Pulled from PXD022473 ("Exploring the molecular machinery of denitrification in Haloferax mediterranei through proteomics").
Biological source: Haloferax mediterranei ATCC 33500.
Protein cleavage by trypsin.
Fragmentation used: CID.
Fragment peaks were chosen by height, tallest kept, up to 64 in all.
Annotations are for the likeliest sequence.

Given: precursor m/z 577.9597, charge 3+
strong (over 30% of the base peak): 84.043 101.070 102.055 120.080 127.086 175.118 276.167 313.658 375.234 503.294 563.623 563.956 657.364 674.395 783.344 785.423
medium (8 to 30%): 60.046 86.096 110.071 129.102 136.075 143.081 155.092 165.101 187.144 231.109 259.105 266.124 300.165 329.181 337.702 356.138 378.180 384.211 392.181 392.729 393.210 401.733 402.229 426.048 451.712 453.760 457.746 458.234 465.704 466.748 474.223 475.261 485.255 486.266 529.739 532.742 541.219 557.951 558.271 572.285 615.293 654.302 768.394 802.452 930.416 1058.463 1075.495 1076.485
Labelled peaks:
175.118,y1+
276.167,y2+
375.234,y3+
503.294,y4+
674.395,y5+
337.702,y5++
802.452,y6+
401.733,y6++
475.261,y7++
356.138,b3+
541.219,b5+
654.302,b6+
783.344,b7+
392.181,b7++
930.416,b8+
465.704,b8++
1058.463,b9+
529.739,b9++
615.293,b10++
486.266,y4-NH3+
657.364,y5-NH3+
785.423,y6-NH3+
392.729,y6-H2O++
393.210,y6-NH3++
466.748,y7-NH3++
572.285,precursor-NH3+++
266.124,internal HQ
300.165,internal QK(+43.01)
329.181,internal QVT
84.043,E-H2O immonium
86.096,L/I immonium
101.070,Q immonium
102.055,E immonium
110.071,H immonium
120.080,F immonium
Putative peptide: SMHQGIEFQK(+43.01)QVTR, fairly confident
Mods: carbamylation on K10
Theoretical neutral mass: 1730.8522 Da
Precursor error: +2.9 ppm
Share of listed intensity explained: 68%
Cleavages seen: 10 of 13
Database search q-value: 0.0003
Protein's organism: Haloferax mediterranei
Measured neutral mass: 1730.857 Da